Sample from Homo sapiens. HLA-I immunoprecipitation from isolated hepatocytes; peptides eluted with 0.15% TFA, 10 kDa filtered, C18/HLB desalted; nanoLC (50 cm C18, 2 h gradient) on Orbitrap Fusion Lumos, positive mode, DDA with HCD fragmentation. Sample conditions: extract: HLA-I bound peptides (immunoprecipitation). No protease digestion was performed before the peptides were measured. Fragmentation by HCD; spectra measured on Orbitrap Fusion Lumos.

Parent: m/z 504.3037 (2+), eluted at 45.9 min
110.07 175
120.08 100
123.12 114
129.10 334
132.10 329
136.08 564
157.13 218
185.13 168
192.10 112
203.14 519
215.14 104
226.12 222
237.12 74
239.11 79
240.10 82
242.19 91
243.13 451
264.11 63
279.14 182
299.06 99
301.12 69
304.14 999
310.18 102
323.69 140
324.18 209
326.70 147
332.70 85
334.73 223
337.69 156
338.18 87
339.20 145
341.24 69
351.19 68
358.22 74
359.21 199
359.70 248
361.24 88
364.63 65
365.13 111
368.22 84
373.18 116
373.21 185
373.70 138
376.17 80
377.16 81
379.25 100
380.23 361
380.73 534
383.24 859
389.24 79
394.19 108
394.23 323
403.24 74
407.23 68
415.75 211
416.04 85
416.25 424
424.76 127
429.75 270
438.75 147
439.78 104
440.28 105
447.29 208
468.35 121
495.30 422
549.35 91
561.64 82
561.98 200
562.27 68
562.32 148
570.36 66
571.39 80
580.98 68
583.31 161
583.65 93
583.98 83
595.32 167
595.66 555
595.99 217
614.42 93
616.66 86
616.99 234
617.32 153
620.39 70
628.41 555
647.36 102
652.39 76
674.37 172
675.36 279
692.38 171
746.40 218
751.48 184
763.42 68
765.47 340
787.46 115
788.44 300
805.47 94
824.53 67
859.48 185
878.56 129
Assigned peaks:
y1 +I 132.10
y2 +A 203.14
y6 614.42
y7 +H 751.48
b3 +QQH 394.19
b6 +KGI 692.38
b7 +I 805.47
b7 2+ 403.24
b8 2+ +A 438.75
y2-H2O 185.13
b2-H2O 239.11
b2-NH3 240.10
b3-H2O 376.17
b3-NH3 377.16
b5-NH3 562.27
b6-H2O 674.37
b6-NH3 675.36
b6-H2O 2+ 337.69
b6-NH3 2+ 338.18
b7-H2O 787.46
b7-NH3 788.44
b7-H2O 2+ 394.23
b8-NH3 859.48
b8-H2O 2+ 429.75
precursor-H2O 2+ 495.30
imm(H) 110.07
Shortlist:
* QQHKGIIAI (99%)
Elemental formula: C45H78N14O12
Protein: Unconventional myosin-Id (MYO1D, O94832)
Position in protein: 447-455
Taxon: Homo sapiens
Stretches of unproven order: K4-I6